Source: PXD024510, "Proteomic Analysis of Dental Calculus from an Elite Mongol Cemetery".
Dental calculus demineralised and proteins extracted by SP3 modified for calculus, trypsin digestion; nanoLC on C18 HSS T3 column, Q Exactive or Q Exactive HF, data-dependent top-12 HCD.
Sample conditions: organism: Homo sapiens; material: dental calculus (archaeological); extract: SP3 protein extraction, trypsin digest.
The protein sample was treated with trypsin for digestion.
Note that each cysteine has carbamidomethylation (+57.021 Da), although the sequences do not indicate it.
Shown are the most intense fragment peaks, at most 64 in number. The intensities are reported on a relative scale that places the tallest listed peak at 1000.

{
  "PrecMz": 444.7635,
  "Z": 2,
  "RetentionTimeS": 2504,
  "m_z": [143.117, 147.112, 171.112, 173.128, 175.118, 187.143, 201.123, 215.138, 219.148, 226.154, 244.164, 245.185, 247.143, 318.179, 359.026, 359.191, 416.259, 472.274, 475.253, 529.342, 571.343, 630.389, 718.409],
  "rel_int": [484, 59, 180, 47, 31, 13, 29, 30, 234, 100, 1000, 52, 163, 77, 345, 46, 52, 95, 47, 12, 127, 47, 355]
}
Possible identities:
#1 AVFVIDPK - 99%
Modified residues: none | Formula: C43H69N9O11 | Precursor mass error: +0.9 ppm | Cleavages seen: 6 of 7 | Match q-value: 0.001 | Order not shown by the fragments: A1-V2
Peaks accounted for:
143.117 → a2
147.112 → y1
171.112 → b2
219.148 → int. VF-CO
226.154 → y2-H2O
244.164 → y2
247.143 → int. VF
318.179 → b3
359.191 → y3
472.274 → y4
475.253 → int. FVID
571.343 → y5
718.409 → y6